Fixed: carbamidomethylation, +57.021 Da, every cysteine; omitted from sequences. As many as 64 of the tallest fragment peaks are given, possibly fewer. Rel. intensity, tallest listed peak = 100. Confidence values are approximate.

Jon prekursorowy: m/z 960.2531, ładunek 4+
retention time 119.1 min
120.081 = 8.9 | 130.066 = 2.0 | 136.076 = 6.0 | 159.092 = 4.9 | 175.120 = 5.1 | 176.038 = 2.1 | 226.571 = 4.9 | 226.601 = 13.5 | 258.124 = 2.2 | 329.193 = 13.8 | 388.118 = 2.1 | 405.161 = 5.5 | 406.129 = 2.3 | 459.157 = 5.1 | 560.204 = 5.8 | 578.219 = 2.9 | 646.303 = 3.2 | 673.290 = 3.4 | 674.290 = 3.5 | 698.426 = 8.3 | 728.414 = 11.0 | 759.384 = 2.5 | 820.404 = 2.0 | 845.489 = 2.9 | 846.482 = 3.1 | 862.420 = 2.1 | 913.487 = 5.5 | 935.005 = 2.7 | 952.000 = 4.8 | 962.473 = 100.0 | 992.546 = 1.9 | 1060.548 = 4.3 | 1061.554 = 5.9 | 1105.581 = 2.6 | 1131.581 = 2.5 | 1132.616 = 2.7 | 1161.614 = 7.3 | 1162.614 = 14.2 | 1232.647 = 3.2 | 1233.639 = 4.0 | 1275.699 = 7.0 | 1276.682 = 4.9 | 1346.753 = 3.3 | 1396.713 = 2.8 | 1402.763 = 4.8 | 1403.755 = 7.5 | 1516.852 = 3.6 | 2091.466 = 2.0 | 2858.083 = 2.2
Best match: [Formyl]-M[Oxidation]ETATLVAIFISGLLVSFTGYALYTAFGQPSQQLR
How sure: 40%
Next best: something unlisted (60%)
Neutral mass: 3836.983 Da
Assignments: y1+ 175.120; y6+ 728.414; y8+ 913.487; y9+ 1060.548; y10+ 1131.581; y11+ 1232.647; b1+ 176.038; b3+ 406.129; b5+ 578.219; b3-H2O+ 388.118; b4-H2O+ 459.157; b5-H2O+ 560.204; b6-H2O+ 673.290; Imm-F 120.081; Imm-Y 136.076

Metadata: Species sampled: Arabidopsis thaliana. Sample conditions: strain: Col-0; genotype: wild type; treatment: 15N metabolic labelling. Proteolysis was carried out with trypsin. Fragment spectra were generated by HCD and measured on Orbitrap Exploris 240.